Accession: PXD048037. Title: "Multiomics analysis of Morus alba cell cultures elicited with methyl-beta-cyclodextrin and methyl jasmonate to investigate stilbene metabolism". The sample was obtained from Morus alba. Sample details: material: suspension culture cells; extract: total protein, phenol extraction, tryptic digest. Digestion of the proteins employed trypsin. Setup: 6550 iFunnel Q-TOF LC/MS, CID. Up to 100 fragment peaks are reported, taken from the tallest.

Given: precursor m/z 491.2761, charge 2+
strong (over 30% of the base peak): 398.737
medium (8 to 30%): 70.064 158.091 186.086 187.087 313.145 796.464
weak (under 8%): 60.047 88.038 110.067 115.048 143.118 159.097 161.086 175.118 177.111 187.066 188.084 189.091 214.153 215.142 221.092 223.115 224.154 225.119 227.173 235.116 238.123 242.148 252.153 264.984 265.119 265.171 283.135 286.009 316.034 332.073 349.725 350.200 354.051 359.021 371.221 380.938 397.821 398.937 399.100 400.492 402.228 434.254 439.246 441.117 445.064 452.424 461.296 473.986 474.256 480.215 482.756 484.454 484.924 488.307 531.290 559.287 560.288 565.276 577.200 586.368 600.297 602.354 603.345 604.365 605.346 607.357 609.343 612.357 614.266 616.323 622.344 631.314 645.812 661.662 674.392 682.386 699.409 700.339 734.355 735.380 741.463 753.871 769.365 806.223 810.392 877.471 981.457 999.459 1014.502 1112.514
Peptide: NAPPNLSLR
Certainty: confident
Modifications: none
Mass error: -2.7 ppm
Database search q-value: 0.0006
Order taken from the database: N5-L8
Ions assigned:
- immonium P, 70.064
- a(2), 158.091
- a(2) isotope, 159.097
- y(1), 175.118
- b(2), 186.086
- b(3), 283.135
- y(7) 2+, 398.737
- y(8) 2+, 434.254
- p-NH3 2+, 482.756
- y(5), 602.354
- y(6)-NH3, 682.386
- y(6), 699.409
- y(7), 796.464